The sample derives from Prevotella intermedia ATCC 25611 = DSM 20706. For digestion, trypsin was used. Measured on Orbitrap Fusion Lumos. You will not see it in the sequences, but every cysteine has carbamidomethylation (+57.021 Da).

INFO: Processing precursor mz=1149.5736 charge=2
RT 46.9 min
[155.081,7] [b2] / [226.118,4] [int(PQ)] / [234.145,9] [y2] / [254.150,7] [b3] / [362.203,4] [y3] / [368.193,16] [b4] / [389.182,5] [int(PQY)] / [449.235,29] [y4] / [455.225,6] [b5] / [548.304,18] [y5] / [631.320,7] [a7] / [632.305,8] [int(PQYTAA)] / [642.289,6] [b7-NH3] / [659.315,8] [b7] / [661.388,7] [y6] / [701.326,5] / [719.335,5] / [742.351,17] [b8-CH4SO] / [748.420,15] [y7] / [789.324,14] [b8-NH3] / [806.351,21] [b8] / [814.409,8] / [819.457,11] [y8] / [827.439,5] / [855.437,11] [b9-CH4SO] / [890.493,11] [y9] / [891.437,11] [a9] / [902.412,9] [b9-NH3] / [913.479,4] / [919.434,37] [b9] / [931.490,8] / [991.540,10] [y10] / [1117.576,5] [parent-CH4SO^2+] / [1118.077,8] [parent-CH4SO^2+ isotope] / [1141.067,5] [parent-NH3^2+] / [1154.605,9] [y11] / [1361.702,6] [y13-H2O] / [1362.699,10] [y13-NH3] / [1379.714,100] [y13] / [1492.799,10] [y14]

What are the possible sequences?
PGVNSGFM(+15.99)IPQYTAASIVSQSK (0.99)

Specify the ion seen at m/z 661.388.
Peak m/z 661.388 -> y6: the last 6 residues (IVSQSK), charge 1+.

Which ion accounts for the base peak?
At m/z 1379.714: y13, corresponding to the last 13 residues (PQYTAASIVSQSK), charge 1+.

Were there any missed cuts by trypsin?
Zero missed sites.

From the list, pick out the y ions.
y2, y3, y4, y5, y6, y7, y8, y9, y10, y11, y13 and y14.